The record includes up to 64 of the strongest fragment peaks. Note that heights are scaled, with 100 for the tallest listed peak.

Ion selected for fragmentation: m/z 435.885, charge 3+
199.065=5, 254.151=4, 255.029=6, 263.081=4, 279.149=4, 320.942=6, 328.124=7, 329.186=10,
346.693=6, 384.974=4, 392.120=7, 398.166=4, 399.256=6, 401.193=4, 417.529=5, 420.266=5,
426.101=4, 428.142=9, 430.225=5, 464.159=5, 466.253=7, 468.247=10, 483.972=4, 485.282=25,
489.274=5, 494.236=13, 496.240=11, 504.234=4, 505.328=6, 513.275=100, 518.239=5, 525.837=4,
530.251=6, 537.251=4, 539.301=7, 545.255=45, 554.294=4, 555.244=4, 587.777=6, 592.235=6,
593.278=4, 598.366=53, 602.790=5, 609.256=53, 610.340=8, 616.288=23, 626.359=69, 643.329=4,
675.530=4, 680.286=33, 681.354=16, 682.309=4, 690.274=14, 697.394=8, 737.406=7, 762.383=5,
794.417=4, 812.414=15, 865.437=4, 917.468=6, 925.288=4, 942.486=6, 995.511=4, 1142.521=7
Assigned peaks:
y5: 609.256
y6 +A: 680.286
b4: 513.275
b5 +L: 626.359
b6 +A: 697.394
b7 +D: 812.414
y3-H2O: 329.186
y4-CH4SO: 430.225
y5-CH4SO: 545.255
y5-NH3: 592.235
y6-CH4SO: 616.288
y10-H2O^2: 587.777
b4-NH3: 496.240
b7-H2O: 794.417
b10-NH3: 1142.521
a4: 485.282
a5: 598.366
Interpretation: LRENLADM(ox)EAK (0.90)
Chemical formula: C53H92N16O20S; Monoisotopic mass: 1304.6395 Da; Protein: CAP-Gly domain-containing linker protein 1 (CLIP1, P30622); Protein positions: 898-908; Measured neutral mass: 1304.633 Da

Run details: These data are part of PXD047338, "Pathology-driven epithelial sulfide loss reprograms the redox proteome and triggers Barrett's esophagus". Sample: Homo sapiens. The sample: material: esophageal biopsy. The proteins had been digested by trypsin. Instrument = timsTOF Pro 2.